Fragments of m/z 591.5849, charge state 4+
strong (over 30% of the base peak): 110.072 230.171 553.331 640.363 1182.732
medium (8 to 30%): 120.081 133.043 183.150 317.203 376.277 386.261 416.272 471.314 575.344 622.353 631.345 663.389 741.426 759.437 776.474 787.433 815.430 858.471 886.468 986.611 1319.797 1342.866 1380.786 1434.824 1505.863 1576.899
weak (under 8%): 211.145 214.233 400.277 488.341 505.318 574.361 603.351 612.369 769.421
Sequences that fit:
1. (tmt)-SVHSFAADSEELK(tmt)QK(tmt) 99%
Molecular formula: C96[13C]12H174N23[15N]3O32; Calculated monoisotopic mass: 2362.3101 Da; Error: +0.2 ppm; Backbone bonds with an ion: 9 of 14; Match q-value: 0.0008; Taxon: Homo sapiens
Identified fragments:
m/z 376.277: y1
m/z 1319.797: y7
m/z 1434.824: y8
m/z 1505.863: y9
m/z 1576.899: y10
m/z 317.203: b1
m/z 416.272: b2
m/z 553.331: b3
m/z 640.363: b4
m/z 787.433: b5
m/z 858.471: b6
m/z 622.353: b4-H2O
m/z 769.421: b5-H2O
m/z 612.369: a4
m/z 759.437: a5
m/z 110.072: Imm-H
m/z 120.081: Imm-F
m/z 230.171: whole tag

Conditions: organism=Homo sapiens. Sample conditions: strain: iPSC line with NKX2-1 GFP and SFTPC tdTomato reporters; material: iPSC-derived alveolar epithelial type 2 cells; genotype: doxycycline-inducible KRAS G12D in AAVS1; extract: whole proteome; tmt mix: doxycycline vs vehicle. Enzyme used for proteolysis: trypsin. Instrument for these spectra: Q Exactive HF-X. Fragments with a clear isotope pattern were recalculated as singly charged ions.